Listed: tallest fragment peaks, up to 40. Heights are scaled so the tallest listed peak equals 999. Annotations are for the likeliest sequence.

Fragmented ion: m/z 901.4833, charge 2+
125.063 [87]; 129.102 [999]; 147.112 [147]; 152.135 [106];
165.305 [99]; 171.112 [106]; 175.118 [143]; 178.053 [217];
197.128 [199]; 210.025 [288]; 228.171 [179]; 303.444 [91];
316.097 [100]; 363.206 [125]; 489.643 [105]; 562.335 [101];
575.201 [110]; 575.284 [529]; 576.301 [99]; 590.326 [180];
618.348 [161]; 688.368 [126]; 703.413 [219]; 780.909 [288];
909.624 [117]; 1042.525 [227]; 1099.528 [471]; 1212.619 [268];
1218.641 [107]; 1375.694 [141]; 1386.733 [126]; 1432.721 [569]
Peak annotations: 147.11: y1 +K, 363.21: y3 +CL, 575.28: y5 +PD, 688.37: y6 +L, 1042.53: y9 +PEQ, 1099.53: y10 +G, 1212.62: y11 +L, 1375.69: y12 +Y, 1432.72: y13 +G, 780.91: y14(2+) +K, 590.33: b6, 703.41: b7 +L, 129.10: y1-H2O, 562.34: a6, 171.11: AV internal, 228.17: VK internal, 316.10: PDC internal
Matches:
1. AAVKGYLGPEQLPDCLK	confident
PTMs: none | Mass error: +4.2 ppm | Share of listed intensity explained: 70% | Backbone bonds with an ion: 10 of 16 | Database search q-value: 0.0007 | Source protein: Malate dehydrogenase, mitochondrial (MDH2, P40926) | Residues: 75-91 | Precursor neutral mass: 1800.952 Da

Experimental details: Organisms in this study: Homo sapiens and Mus musculus. The peptides result from digestion with trypsin. Analysis was carried out on Q Exactive.